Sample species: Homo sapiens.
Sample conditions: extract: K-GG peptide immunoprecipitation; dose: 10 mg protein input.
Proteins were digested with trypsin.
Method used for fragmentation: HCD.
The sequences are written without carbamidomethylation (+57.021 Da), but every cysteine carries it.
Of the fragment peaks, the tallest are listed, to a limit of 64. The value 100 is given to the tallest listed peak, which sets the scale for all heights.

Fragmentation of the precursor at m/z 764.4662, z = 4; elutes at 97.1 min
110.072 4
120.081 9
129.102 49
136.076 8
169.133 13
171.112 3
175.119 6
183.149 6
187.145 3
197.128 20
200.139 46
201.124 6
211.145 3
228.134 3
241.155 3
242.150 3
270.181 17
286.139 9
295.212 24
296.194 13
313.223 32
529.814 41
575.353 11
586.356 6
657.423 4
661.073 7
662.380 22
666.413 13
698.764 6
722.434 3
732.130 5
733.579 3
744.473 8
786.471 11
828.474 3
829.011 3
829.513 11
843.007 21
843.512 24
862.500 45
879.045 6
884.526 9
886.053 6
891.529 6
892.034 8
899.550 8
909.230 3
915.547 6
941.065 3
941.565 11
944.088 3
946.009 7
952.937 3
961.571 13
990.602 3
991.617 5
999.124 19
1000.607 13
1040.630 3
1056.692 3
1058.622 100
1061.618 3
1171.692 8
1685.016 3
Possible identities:
1) AKLPLGLLLHPFKDLVQLPVVTSSTIVR (confidence 90%)
Calculated monoisotopic mass: 3053.8369 Da; Mass error: -0.4 ppm; Matched intensity: 60%; Protein: Protein transport protein Sec24A (SEC24A, O95486); Residues: 403-430; Taxon: Homo sapiens; Observed mass: 3053.836 Da; Order taken from the database: A1-K2, P4-H10, P11-L15, V16-Q17, V21-T22, S24-V27
Marked peaks:
m/z 1058.622: y10
m/z 200.139: b2
m/z 862.500: y8
m/z 529.814: y10²⁺
m/z 313.223: b3
m/z 295.212: b3-H2O
m/z 662.380: y6
m/z 197.128: b4-NH3²⁺
m/z 999.124: b18²⁺
m/z 666.413: b18³⁺
m/z 296.194: b3-NH3
m/z 961.571: y9
m/z 575.353: y5
m/z 120.081: F immonium
m/z 1171.692: y11
m/z 201.124: int(VT)
m/z 175.119: y1
m/z 183.149: int(LP-CO)
m/z 698.764: b19³⁺
m/z 586.356: y11²⁺
m/z 110.072: H immonium
m/z 171.112: int(LG)
m/z 829.011: b15²⁺
m/z 242.150: int(QL)
m/z 1056.692: b10
m/z 211.145: int(LP)
m/z 990.602: b18-NH3²⁺
m/z 228.134: int(VQ)